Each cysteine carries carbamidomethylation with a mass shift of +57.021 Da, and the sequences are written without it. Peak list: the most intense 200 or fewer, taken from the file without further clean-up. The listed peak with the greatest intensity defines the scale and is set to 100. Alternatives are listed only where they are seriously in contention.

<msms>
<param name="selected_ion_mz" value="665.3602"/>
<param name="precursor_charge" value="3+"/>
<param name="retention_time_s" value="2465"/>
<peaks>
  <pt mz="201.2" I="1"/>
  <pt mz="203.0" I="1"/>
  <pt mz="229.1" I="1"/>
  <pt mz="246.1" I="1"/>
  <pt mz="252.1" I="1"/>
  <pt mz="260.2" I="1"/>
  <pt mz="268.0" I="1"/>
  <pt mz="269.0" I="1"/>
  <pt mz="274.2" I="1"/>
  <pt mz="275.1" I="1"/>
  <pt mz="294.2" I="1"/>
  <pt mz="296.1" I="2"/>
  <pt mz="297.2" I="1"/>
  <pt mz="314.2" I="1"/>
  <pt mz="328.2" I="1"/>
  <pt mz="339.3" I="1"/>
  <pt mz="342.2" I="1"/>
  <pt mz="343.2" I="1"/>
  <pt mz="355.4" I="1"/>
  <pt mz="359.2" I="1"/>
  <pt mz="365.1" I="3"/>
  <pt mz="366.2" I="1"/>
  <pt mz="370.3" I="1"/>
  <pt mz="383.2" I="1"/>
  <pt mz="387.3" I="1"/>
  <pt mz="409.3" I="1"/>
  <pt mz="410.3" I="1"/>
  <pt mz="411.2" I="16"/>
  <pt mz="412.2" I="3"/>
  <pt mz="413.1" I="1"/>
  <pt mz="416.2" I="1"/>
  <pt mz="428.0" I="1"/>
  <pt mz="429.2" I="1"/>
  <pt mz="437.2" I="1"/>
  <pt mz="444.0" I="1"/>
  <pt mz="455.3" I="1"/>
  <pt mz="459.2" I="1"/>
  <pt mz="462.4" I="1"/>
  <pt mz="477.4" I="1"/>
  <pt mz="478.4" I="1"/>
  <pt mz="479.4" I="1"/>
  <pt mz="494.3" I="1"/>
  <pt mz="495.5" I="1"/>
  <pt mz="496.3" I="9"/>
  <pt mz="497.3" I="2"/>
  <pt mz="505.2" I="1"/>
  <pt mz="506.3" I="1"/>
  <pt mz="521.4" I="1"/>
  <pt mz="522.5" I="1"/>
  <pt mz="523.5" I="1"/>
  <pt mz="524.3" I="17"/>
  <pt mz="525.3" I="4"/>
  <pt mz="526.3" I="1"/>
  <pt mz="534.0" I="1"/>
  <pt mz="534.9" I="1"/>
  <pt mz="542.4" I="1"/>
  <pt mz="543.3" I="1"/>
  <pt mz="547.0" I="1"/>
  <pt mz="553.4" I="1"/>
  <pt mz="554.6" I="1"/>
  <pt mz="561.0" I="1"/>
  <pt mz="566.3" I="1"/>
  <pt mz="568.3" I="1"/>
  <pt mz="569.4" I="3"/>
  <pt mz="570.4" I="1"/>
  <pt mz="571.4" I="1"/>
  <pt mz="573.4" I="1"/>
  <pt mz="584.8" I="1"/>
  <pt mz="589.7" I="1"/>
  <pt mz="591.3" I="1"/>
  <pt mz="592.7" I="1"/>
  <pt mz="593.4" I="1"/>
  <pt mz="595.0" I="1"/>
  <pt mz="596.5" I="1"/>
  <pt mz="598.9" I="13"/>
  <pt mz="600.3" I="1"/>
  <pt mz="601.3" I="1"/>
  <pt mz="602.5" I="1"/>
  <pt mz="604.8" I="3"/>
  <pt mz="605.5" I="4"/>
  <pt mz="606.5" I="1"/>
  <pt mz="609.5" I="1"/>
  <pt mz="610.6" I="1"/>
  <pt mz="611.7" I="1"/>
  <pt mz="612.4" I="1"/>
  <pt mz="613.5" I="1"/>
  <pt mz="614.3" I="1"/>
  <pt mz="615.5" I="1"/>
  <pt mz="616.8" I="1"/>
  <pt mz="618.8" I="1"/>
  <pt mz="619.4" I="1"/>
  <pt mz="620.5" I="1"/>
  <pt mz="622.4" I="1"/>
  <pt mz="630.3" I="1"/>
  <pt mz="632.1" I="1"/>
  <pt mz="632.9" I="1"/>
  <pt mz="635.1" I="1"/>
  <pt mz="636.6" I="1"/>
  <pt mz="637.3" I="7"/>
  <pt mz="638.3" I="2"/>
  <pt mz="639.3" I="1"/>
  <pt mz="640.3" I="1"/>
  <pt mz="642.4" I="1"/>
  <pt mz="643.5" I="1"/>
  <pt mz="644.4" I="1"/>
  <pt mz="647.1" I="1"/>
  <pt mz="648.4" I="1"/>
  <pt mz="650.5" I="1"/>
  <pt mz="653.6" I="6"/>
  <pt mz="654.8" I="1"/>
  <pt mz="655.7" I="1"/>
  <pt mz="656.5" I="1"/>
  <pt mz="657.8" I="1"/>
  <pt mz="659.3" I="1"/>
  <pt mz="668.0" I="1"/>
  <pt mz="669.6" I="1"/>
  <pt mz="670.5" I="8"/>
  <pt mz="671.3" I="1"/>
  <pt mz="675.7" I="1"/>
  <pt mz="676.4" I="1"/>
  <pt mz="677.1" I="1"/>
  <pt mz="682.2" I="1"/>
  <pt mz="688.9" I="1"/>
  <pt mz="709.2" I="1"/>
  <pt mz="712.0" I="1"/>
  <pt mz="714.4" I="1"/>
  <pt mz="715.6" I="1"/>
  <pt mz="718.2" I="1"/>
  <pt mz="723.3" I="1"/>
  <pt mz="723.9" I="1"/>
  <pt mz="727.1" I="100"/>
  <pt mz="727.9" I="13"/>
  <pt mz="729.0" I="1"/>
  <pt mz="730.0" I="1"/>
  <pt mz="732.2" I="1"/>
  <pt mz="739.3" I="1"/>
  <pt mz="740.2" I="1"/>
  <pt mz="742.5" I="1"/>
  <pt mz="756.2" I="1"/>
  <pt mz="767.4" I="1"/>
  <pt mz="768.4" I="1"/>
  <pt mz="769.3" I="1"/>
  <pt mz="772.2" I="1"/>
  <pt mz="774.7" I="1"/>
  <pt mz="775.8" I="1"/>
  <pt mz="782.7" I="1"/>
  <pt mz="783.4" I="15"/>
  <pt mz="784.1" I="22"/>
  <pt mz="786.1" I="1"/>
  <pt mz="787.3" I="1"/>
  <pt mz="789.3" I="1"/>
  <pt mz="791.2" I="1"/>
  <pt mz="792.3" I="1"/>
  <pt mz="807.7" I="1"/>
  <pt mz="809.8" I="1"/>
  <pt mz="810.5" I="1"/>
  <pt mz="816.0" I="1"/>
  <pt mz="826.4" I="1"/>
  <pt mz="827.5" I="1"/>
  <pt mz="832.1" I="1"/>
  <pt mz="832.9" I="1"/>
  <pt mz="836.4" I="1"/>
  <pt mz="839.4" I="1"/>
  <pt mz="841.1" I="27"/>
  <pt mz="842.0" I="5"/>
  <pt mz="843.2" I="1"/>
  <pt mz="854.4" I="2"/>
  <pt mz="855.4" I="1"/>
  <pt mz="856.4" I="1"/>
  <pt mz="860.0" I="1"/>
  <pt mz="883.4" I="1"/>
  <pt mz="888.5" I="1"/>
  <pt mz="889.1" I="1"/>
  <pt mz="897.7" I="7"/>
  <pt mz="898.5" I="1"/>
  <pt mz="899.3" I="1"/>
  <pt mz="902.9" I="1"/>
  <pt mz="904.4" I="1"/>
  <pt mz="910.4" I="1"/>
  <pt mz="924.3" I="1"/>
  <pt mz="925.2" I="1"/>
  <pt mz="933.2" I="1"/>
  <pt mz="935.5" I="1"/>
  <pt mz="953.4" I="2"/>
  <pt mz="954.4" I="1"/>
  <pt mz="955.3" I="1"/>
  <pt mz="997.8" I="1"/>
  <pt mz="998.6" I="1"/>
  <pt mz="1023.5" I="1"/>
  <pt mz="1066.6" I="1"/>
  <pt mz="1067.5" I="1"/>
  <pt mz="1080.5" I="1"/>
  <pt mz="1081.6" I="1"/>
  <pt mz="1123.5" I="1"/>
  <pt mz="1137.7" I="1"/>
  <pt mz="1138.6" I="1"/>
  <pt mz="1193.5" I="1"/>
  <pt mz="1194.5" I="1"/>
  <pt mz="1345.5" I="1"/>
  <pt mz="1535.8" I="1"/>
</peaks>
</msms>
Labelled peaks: 296.1 b3-18, 411.2 b4-18, 412.2 b4-18+i, 524.3 b5-18, 525.3 b5-18+i, 569.4 y11(2+), 598.9 y17(3+), 604.8 y12(2+), 637.3 b6-18, 638.3 b6-18+i, 670.5 y13(2+), 727.1 y14(2+), 783.4 y15(2+), 841.1 y16(2+), 897.7 y17(2+)
Likeliest peptide: EALDIIMAALVDADHGVIK
Probability correct: 99%
Mods: none | Elemental formula: C88H148N22O28S | Calculated monoisotopic mass: 1993.0554 Da | Error: +1.7 ppm | Share of listed intensity explained: 67% | Protein: Acetate kinase (ackA, A0AAC9QVB0) | Protein's organism: Eubacterium limosum | Residues the ladder does not order: E1-A2, A9-K19

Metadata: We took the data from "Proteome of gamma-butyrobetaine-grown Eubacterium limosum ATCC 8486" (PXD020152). The specimen is from Eubacterium limosum. Sample conditions: strain: ATCC 8486; genome: CP019962.1; material: cells; treatment: gamma-butyrobetaine as growth substrate; dose: 50 mM; medium: defined anaerobic low salt medium. The protease here was trypsin. Source instrument: Orbitrap Fusion. Low-resolution MS/MS; allow 0.5 m/z on fragment masses.